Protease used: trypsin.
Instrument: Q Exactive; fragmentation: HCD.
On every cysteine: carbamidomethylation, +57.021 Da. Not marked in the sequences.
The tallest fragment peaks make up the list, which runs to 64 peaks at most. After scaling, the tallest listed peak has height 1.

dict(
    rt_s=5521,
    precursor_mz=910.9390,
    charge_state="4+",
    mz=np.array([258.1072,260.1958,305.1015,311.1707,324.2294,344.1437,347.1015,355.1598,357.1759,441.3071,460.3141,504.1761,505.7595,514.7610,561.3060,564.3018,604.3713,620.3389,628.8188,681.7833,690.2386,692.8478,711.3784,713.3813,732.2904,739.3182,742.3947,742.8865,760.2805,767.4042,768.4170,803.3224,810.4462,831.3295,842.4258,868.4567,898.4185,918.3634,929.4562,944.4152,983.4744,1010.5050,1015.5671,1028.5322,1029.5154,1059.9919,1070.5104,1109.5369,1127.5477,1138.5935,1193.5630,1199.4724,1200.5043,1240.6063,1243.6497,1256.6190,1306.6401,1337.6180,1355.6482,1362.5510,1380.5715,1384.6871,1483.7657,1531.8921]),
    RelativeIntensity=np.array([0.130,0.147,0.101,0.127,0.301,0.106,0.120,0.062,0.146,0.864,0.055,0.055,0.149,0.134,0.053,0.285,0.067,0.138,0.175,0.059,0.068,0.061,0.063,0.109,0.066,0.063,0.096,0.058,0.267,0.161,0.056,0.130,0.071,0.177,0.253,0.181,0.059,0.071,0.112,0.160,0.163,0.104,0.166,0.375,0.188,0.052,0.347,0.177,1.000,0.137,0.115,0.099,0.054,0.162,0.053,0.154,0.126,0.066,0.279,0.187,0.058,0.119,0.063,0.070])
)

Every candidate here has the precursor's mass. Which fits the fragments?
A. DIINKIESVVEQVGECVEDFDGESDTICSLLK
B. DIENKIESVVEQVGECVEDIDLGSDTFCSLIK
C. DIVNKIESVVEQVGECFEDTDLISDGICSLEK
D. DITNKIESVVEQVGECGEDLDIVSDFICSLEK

Answer: B

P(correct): 99%
Fragment matches:
  258.11 internal EQ
  260.20 y2
  344.14 internal VED
  347.10 internal GEC
  357.18 internal IEN
  460.31 y4
  504.18 internal CVED
  505.76 b9-H2O 2+
  514.76 b9 2+
  564.30 b10 2+
  620.34 y5
  628.82 b11 2+
  692.85 b12 2+
  713.38 b6
  742.39 b13 2+
  767.40 y6
  842.43 b7
  868.46 y7
  929.46 b8
  983.47 y8
  1010.51 b9-H2O
  1028.53 b9
  1070.51 y9
  1109.54 y10-H2O
  1127.55 y10
  1240.61 y11
  1256.62 b11
  1337.62 y12-H2O
  1355.65 y12
  1384.69 b12
  1483.77 b13